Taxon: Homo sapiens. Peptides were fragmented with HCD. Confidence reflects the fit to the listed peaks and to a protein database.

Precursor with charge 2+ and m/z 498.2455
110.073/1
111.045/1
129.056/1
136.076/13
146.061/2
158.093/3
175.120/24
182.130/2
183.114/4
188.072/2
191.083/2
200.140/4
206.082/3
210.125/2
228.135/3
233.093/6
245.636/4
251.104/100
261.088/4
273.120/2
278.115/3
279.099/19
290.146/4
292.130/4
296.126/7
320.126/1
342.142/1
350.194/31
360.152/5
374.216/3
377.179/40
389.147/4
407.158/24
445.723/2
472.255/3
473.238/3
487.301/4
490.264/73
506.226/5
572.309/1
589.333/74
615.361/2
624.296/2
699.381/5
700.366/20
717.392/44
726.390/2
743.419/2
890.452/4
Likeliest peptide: DYQVISDR (confidence 99%)
Modifications: none
Elemental formula: C42H66N12O16
Calculated monoisotopic mass: 994.4720 Da
Error: +4.5 ppm
Matched intensity: 89%
Cleavages seen: 6 of 7
Order not fixed by the main ion series: D1-Y2
Interpreted peaks:
110.073/1 [?]
111.045/1 [?]
129.056/1 [?]
136.076/13 [Imm-Y]
146.061/2 [?]
158.093/3 [y1-NH3]
175.120/24 [y1]
182.130/2 [?]
183.114/4 [?]
188.072/2 [?]
191.083/2 [?]
200.140/4 [internal-QV-CO]
206.082/3 [?]
210.125/2 [?]
228.135/3 [internal-QV]
233.093/6 [?]
245.636/4 [y4 2+]
251.104/100 [a2]
261.088/4 [b2-H2O]
273.120/2 [y2-NH3]
278.115/3 [?]
279.099/19 [b2]
290.146/4 [y2]
292.130/4 [internal-YQ]
296.126/7 [?]
320.126/1 [?]
342.142/1 [?]
350.194/31 [y6-H2O 2+]
360.152/5 [y3-NH3]
374.216/3 [?]
377.179/40 [y3]
389.147/4 [b3-H2O]
407.158/24 [b3]
445.723/2 [?]
472.255/3 [y4-H2O]
473.238/3 [y4-NH3]
487.301/4 [?]
490.264/73 [y4]
506.226/5 [b4]
572.309/1 [y5-NH3]
589.333/74 [y5]
615.361/2 [?]
624.296/2 [?]
699.381/5 [y6-H2O]
700.366/20 [y6-NH3]
717.392/44 [y6]
726.390/2 [?]
743.419/2 [?]
890.452/4 [?]